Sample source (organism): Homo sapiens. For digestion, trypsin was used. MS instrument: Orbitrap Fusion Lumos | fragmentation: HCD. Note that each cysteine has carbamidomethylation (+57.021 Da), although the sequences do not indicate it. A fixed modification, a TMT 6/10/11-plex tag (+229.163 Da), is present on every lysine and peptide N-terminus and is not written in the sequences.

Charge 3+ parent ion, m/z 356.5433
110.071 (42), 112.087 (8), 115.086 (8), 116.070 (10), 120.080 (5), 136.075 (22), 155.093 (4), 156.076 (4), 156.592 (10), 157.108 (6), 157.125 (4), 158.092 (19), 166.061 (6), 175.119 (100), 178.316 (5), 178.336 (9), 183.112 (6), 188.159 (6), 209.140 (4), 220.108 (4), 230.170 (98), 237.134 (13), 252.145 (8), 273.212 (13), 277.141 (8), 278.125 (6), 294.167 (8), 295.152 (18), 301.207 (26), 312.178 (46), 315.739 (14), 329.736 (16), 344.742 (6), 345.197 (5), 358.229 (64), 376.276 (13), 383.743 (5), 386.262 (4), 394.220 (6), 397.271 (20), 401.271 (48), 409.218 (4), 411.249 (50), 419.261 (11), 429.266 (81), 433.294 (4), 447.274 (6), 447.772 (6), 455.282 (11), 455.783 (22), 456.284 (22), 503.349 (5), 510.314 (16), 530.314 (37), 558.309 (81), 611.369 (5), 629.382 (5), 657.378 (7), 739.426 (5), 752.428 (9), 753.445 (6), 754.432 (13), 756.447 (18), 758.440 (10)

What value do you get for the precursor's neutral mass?
1066.608 Da, obtained as 3 × (m/z − 1.00728).

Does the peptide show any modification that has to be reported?
No, nothing to report.

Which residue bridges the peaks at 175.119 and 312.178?
Spacing 137.059 -> histidine (H), residue mass 137.059.

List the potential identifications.
1. APGTTVHR - good

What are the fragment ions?
immonium H 110.071; immonium R-NH3 112.087; y2++ 156.592; y1-H2O 157.108; y1-NH3 158.092; y1 175.119; tag ion 230.170; a1 273.212; y2-H2O 294.167; y2-NH3 295.152; b1 301.207; y2 312.178; y3-NH3 394.220; y3 411.249; b3 455.282; a5 629.382; b5 657.378; b6 756.447

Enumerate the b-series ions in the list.
b1, b3, b5 and b6.

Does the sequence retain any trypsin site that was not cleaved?
There are none.